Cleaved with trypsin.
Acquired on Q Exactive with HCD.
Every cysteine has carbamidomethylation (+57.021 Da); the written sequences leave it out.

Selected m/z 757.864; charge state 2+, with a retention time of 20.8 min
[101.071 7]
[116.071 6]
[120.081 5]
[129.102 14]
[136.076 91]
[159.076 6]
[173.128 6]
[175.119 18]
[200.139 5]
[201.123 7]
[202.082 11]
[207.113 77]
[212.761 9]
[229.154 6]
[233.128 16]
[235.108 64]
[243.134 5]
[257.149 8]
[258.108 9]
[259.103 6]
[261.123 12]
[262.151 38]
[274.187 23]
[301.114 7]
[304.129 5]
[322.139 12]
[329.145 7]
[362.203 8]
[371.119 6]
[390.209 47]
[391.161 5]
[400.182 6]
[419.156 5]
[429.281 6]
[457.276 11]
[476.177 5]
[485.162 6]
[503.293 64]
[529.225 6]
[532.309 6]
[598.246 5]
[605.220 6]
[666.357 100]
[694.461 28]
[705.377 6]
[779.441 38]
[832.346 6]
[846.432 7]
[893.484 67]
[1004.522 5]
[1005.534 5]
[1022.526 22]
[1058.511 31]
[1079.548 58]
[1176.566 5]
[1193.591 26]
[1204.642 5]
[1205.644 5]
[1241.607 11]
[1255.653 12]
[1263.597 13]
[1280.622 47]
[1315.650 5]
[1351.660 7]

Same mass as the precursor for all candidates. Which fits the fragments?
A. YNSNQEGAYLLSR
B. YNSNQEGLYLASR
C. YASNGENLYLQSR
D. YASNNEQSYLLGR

Candidate C.

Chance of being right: 0.99
Explained peaks:
- immonium Q, 101.071
- immonium Y, 136.076
- internal AS, 159.076
- y1, 175.119
- internal SN, 202.082
- a2, 207.113
- b2, 235.108
- internal SNG, 259.103
- y2, 262.151
- internal NGE, 301.114
- b3-H2O, 304.129
- b3, 322.139
- y3, 390.209
- b4-NH3, 419.156
- b5-NH3, 476.177
- y4, 503.293
- b6-NH3, 605.220
- y5, 666.357
- y6, 779.441
- b8-NH3, 832.346
- y7, 893.484
- y8-H2O, 1004.522
- y8, 1022.526
- y9, 1079.548
- y10-NH3, 1176.566
- y10, 1193.591
- y11-NH3, 1263.597
- y11, 1280.622
- y12, 1351.660